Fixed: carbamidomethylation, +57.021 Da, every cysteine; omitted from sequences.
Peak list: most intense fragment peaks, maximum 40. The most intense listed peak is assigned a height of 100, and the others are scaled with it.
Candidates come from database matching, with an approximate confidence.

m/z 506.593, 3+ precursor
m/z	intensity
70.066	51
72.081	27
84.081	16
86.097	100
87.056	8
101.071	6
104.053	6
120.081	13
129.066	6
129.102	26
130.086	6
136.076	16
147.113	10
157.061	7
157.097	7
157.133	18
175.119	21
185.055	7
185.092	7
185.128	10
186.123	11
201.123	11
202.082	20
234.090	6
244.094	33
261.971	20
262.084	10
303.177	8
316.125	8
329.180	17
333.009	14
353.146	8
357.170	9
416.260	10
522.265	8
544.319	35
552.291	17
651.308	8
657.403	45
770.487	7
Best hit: SNNVPSMDVDALKK
ID confidence: probable
Competing matches: none found
Chemical formula: C63H108N18O23S
Calculated mass: 1516.7555 Da
Matched intensity: 45%
Protein: Large ribosomal subunit protein uL1 (TRIADDRAFT_63100, B3RRK5)
Protein positions: 78-91
Measured neutral mass: 1516.757 Da
Order not shown by the fragments: S1-N2, P5-K13
Fragment annotation: 86.097 (Imm-L/I), 70.066 (Imm-P), 72.081 (Imm-V), 129.102 (y1-H2O), 202.082 (b2), 552.291 (y10^2+), 84.081 (Imm-K-NH3), 147.113 (y1), 316.125 (b3), 87.056 (Imm-N), 185.055 (b2-NH3), 130.086 (y1-NH3), 104.053 (Imm-M)
Probably co-isolated: AGDIIQLQR (2+, m/z 507.29): 129.066 (b2), 175.119 (y1), 244.094 (b3), 303.177 (y2), 416.260 (y3), 544.319 (y4), 657.403 (y5), 770.487 (y6)

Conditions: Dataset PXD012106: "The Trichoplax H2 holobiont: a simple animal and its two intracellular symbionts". The sample derives from Trichoplax sp. H2. Recorded for this sample: material: whole animals. Proteolysis was carried out with trypsin. Run on Q Exactive, fragmented with HCD.